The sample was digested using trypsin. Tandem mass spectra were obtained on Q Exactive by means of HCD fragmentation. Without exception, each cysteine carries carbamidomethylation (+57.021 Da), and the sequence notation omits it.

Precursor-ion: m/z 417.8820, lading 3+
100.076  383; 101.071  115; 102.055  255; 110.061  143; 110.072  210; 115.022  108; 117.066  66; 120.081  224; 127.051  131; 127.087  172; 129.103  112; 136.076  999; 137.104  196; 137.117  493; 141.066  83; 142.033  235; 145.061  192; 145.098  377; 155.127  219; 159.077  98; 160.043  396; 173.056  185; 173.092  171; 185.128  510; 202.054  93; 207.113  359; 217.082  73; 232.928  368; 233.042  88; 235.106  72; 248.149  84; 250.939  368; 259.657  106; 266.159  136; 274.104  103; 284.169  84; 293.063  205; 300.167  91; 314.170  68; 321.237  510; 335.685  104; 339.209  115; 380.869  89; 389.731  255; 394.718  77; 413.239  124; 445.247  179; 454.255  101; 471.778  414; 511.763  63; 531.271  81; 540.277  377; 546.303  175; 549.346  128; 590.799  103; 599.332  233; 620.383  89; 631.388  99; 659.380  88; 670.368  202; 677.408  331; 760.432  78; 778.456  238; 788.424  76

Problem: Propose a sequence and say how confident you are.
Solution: ATGDETGAK[Label:13C(6)15N(2)]VER[Label:13C(6)15N(4)]
Reliability: firm

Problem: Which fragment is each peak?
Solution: 185.128 is y1+ +R[Label:13C(6)15N(4)] | 314.170 is y2+ +E | 413.239 is y3+ +V | 549.346 is y4+ +K[Label:13C(6)15N(2)] | 620.383 is y5+ +A | 677.408 is y6+ +G | 339.209 is y6++ | 778.456 is y7+ +T | 389.731 is y7++ | 454.255 is y8++ +E | 511.763 is y9++ +D | 540.277 is y10++ +G | 590.799 is y11++ +T | 173.092 is b2+ +AT | 445.247 is y8-H2O++ | 531.271 is y10-H2O++ | 145.098 is a2+ | 274.104 is TGD internal | 102.055 is Imm-E